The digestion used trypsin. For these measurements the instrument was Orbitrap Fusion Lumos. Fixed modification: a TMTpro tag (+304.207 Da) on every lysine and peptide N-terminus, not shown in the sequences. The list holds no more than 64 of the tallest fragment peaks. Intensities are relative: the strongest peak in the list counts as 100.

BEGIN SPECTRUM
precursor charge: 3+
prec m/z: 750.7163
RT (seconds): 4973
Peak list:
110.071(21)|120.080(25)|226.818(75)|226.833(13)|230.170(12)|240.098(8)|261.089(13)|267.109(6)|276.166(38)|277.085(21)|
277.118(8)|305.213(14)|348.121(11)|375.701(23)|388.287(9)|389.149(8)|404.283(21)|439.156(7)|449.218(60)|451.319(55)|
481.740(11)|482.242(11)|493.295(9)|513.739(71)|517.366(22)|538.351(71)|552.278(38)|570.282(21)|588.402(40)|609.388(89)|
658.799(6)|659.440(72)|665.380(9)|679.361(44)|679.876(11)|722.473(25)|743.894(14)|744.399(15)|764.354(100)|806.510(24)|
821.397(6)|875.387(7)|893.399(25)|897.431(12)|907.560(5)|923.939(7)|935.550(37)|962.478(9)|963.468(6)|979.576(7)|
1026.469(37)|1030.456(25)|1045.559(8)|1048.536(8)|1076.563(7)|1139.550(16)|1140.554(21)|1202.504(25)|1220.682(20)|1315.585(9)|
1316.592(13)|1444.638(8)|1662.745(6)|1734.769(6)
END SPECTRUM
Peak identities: 276.166 y(2), 552.278 y(4), 764.354 y(6), 893.399 y(7), 1030.456 y(8), 1202.504 y(10), 1315.585 y(11), 1444.638 y(12), 1662.745 y(14), 923.939 y(16)^2, 404.283 b(1), 517.366 b(2), 588.402 b(3), 659.440 b(4), 806.510 b(5), 935.550 b(6), 1220.682 b(9), 743.894 b(11)^2, 875.387 y(7)-18, 907.560 a(6), 439.156 int GDHE, 110.071 imm H, 120.080 imm F, 305.213 cleaved tag, 744.399 b(11)^2 isotope, 1316.592 y(11) isotope
Top hit: VLAAFELGDHEPDFETR
Certainty: 0.99
Mods: only the fixed ones | Mass error: -0.8 ppm | Intensity explained: 43% | Bond coverage: 12 of 16 | Order not fixed by the main ion series: G8-D9, P12-D13, F14-E15, T16-R17
Probable second peptide in the scan: STGEAM[Oxidation]ELMEQLASK, charge 3, m/z 750.39; its peaks: 451.319 y(1), 493.295 b(2), 538.351 y(2), 609.388 y(3), 679.361 b(4), 722.473 y(4), 897.431 b(6), 979.576 y(6), 1026.469 b(7), 1139.550 b(8)